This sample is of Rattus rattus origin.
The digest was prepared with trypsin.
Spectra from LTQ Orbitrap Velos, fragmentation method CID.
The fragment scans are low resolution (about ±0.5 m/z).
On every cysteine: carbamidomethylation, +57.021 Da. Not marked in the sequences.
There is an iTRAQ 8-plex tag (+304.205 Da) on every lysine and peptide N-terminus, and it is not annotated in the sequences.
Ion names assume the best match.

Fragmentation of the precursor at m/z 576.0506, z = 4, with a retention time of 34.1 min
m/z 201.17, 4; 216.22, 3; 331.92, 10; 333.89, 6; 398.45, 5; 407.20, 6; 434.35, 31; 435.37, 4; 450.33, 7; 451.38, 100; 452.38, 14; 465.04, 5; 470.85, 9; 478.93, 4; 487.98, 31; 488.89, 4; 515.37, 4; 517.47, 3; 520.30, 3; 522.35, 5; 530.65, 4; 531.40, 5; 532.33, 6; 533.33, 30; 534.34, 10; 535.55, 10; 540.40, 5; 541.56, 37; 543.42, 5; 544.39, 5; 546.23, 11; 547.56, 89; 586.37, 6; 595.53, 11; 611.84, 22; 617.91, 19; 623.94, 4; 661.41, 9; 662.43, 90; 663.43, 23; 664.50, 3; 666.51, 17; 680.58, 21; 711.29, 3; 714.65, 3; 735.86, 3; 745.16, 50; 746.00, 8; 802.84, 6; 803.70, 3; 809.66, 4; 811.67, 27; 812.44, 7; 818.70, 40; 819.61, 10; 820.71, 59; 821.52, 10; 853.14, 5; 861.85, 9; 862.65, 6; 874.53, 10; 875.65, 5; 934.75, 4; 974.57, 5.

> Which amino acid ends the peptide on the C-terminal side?
That is lysine (K).

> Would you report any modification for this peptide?
Yes, as follows: oxidation on M11.

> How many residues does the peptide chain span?
Its length is 14 residues.

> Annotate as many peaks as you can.
451.38 y1 +K, 666.51 y3 +SQ, 714.65 y9^2, 820.71 y11^2 +PD, 547.56 y11^3, 934.75 y13^2 +VE, 434.35 b1 +E, 533.33 b2 +V, 662.43 b3 +E, 331.92 b3^2, 874.53 b5 +PD, 623.94 b8^2 +TRD, 680.58 b9^2 +L, 745.16 b10^2 +E, 818.70 b11^2 +M[Oxidation], 861.85 b12^2 +S, 811.67 y11-18^2, 435.37 b1+i, 452.38 y1+i, 534.34 b2+i, 663.43 b3+i, 875.65 b5+i

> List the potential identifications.
1) EVEPDTRDLEM[Oxidation]SQK (very high, 99%)